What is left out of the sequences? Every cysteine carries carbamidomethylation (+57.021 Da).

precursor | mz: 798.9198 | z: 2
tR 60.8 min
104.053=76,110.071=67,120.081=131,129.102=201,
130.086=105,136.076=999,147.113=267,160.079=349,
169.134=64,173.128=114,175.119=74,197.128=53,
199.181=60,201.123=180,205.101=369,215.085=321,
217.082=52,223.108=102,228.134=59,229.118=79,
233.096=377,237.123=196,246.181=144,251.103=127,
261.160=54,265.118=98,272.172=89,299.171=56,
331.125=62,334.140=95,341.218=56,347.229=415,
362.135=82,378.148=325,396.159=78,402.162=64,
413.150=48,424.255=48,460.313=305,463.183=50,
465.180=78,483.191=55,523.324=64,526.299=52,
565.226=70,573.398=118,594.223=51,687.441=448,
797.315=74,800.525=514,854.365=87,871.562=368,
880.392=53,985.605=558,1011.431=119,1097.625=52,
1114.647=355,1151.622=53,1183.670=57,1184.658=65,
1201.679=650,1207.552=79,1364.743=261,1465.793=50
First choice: MTYSENAINILTVK
Confidence in the match: 99%
Mods: none; Molecular formula: C70H117N17O23S; Bond coverage: 13 of 13; Taxon: Sulfurospirillum multivorans
Marked peaks: 136.076 (imm. Y); 1201.679 (y11); 985.605 (y9); 800.525 (y7); 687.441 (y6); 347.229 (y3); 233.096 (b2); 205.101 (a2); 871.562 (y8); 1114.647 (y10); 378.148 (b3-18); 215.085 (b2-18); 460.313 (y4); 147.113 (y1); 1364.743 (y12); 129.102 (y1-18); 237.123 (int TY-28); 201.123 (int TV); 246.181 (y2); 251.103 (int YS); 573.398 (y5); 173.128 (int TV-28); 130.086 (y1-17); 223.108 (int YS-28); 265.118 (int TY); 396.159 (b3); 465.180 (b4-18); 104.053 (imm. M); 797.315 (b7); 1184.658 (y11-17); 402.162 (int SENA); 331.125 (int SEN); 228.134 (int IN); 1183.670 (y11-18); 299.171 (int NAI); 341.218 (int INI); 483.191 (b4); 217.082 (int SE); 1097.625 (y10-17); 594.223 (b5-18); 1465.793 (y13)

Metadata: Organisms in this study: Sulfurospirillum multivorans and Sulfurospirillum cavolei NBRC 109482. Sample conditions: material: cells; extract: crude extract, short SDS gel cleanup. The peptides come from proteins digested with trypsin. Fragmentation by HCD; spectra measured on Orbitrap Fusion.